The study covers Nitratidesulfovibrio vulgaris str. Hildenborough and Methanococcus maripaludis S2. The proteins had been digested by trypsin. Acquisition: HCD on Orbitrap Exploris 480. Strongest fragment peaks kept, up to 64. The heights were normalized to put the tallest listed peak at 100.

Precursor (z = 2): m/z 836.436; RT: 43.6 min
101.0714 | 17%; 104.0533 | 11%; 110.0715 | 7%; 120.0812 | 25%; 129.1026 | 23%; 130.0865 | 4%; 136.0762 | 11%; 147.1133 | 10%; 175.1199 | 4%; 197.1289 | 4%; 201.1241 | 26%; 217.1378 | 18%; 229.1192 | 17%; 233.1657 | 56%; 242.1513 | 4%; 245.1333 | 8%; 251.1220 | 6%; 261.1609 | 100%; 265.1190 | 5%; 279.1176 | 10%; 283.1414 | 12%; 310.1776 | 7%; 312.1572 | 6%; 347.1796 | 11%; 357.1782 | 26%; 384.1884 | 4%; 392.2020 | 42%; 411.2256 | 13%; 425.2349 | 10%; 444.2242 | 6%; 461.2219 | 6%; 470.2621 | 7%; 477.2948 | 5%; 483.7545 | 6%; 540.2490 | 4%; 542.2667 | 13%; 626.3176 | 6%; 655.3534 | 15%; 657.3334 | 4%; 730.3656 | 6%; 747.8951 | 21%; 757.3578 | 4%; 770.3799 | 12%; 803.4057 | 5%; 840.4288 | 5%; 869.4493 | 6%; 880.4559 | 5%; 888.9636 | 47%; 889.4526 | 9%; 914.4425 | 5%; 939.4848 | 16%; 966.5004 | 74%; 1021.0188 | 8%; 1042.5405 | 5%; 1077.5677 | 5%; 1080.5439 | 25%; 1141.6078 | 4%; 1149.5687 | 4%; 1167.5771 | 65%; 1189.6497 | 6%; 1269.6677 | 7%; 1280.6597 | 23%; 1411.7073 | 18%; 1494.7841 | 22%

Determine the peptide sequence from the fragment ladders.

With m/z 836.436 and charge 2+, the precursor has a neutral mass of 1670.857 Da.

Reading the y ions from the C-terminus, with water plus a proton (19.018) as the start:
y1 147.1133: +128.0955 = K
y2 310.1776: +163.0643 = Y
y3 411.2256: +101.0480 = T
y4 542.2667: +131.0411 = M
y5 655.3534: +113.0867 = L/I
y6 770.3799: +115.0265 = D
y7 869.4493: +99.0694 = V
y8 966.5004: +97.0511 = P
y9 1080.5439: +114.0435 = N
y10 1167.5771: +87.0332 = S
y11 1280.6597: +113.0826 = L/I
y12 1411.7073: +131.0476 = M
Remaining mass between the last y ion and MH+: 260.16 = a gap that fits F + L/I (order open)

b series, reading in from the N-terminus, initial value a proton (1.007):
b2 261.1609: +260.1536 = a gap that fits F + L/I (order open)
b3 392.2020: +131.0411 = M

That gives [gap 260.1536]MLSNPVDLMTYK; these steps do not settle the rest. L is written for L/I.

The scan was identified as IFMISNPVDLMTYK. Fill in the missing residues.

260.1536: IF, 260.152 by calculation
Its calculated mass is 1670.841 Da, and the precursor gives 1670.857.

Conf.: 99%
Labelled peaks: b2 = 261.1609 | y8 = 966.5004 | y10 = 1167.5771 | a2 = 233.1657 | b3 = 392.2020 | internal IS = 201.1241 | y9 = 1080.5439 | Imm-F = 120.0812 | y11 = 1280.6597 | y1-18 = 129.1026 | internal MI-28 = 217.1378 | y12 = 1411.7073 | y5 = 655.3534 | y3 = 411.2256 | y4 = 542.2667 | y6 = 770.3799 | Imm-Y = 136.0762 | Imm-M = 104.0533 | y1 = 147.1133 | internal FM = 279.1176 | internal MI = 245.1333 | y2 = 310.1776 | internal FM-28 = 251.1220 | internal PVD = 312.1572 | y7 = 869.4493 | y8^2+ = 483.7545 | internal TY = 265.1190 | internal PV = 197.1289 | y10-18 = 1149.5687 | y1-17 = 130.0865 | internal PVDLMT = 657.3334
Probable second peptide in the scan: DLQIYTPGQPQGAVKNFIDFMK, 3+, precursor 837.43. Ions: b2 = 229.1192 | b3 = 357.1782 | b4 = 470.2621 | y4 = 540.2490 | y7 = 914.4425 | y8 = 1042.5405 | y9 = 1141.6078 | y11 = 1269.6677 | y13 = 1494.7841